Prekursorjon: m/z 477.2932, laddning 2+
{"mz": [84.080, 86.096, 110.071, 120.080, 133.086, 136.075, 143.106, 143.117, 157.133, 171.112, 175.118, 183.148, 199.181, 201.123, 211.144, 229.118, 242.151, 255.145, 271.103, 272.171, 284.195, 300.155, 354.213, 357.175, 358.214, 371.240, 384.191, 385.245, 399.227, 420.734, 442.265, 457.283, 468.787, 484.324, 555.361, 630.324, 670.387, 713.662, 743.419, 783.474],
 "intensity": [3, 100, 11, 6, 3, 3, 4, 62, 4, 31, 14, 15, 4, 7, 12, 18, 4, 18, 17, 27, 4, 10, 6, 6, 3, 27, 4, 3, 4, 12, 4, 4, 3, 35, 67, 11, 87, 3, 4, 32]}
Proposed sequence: GLLDAIVPR
Est. probability: 0.99
Modified residues: none | Elemental formula: C43H76N12O12 | Monoisotopic mass: 952.5706 Da | Mass error: +1.3 ppm | Bond coverage: 7 of 8 | Protein: Acetyl-coenzyme A carboxylase carboxyl transferase subunit beta, chloroplastic (accD, P56765) | Position in protein: 458-466
Fragment ions:
86.096	immonium L/I
670.387	y6
555.361	y5
143.117	a2
484.324	y4
783.474	y7
171.112	b2
371.240	y3
272.171	y2
255.145	y2-NH3
229.118	LD internal
175.118	y1
300.155	LDA internal
201.123	LD-CO internal
354.213	y3-NH3
399.227	b4
284.195	b3

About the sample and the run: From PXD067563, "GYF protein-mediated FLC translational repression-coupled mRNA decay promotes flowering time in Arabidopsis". The sample was taken from Arabidopsis thaliana. Experimental condition: material: seedlings; time: 1 week old; genotype: gyf-1 complemented with pGYF1-GYF1-GFP; treatment: GFP-Trap pull-down; extract: GFP-Trap immunoprecipitate, on-bead digest. Enzymatic digestion was performed using trypsin. Instrument used: Orbitrap Eclipse. Fragmentation used: HCD.